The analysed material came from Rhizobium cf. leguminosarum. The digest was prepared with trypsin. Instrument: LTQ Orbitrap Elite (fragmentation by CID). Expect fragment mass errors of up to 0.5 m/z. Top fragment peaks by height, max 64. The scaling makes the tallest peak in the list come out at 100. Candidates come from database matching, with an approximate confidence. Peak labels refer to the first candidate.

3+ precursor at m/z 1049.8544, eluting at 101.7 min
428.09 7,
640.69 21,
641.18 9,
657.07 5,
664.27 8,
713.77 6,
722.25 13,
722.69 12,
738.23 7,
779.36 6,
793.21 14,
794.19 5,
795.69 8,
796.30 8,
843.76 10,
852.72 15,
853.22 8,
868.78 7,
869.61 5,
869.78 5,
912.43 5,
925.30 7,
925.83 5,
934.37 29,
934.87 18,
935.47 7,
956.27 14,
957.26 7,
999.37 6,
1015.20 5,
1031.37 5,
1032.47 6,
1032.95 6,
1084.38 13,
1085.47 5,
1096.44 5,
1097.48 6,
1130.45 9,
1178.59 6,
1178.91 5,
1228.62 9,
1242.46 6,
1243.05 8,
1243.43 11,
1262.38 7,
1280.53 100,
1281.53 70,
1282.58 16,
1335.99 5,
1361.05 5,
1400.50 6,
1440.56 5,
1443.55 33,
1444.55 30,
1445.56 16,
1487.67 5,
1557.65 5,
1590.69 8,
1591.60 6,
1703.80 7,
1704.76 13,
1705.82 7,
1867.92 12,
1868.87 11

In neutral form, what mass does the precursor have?
The value is 3146.541 Da, the product of (m/z − 1.00728) and 3.

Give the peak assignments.
664.27 y6 | 793.21 y7 | 956.27 y8 | 1084.38 y9 | 1280.53 y11 | 640.69 y11²⁺ | 1443.55 y12 | 722.25 y12²⁺ | 1590.69 y13 | 796.30 y13²⁺ | 1703.80 y14 | 1361.05 y23²⁺ | 428.09 b4 | 1130.45 b10 | 1557.65 b14 | 779.36 b14²⁺ | 1704.76 b15 | 853.22 b15²⁺ | 1867.92 b16 | 934.37 b16²⁺ | 1032.95 b18²⁺ | 1096.44 b19²⁺ | 1243.05 b21²⁺ | 794.19 y7+i | 957.26 y8+i | 1085.47 y9+i | 1281.53 y11+i | 1444.55 y12+i | 1591.60 y13+i | 1705.82 b15+i | 1868.87 b16+i

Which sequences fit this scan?
KSVLPVFEETNSILFYPVQYEGEESSR
Reliability: near certain, 99%

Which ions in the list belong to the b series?
b4, b10, b14, b15, b16, b18, b19 and b21.

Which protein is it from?
Urea ABC transporter substrate-binding protein (A4A59_02600, A0A154II60, Rhizobium leguminosarum), residues 113 to 139 (other genes whose proteins hold it: 5).

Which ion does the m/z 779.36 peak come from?
The peak at m/z 779.36 comes from b14²⁺, that is, the first 14 residues (KSVLPVFEETNSIL), charge 2+.

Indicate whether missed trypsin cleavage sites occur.
Uncut after K1; total 1.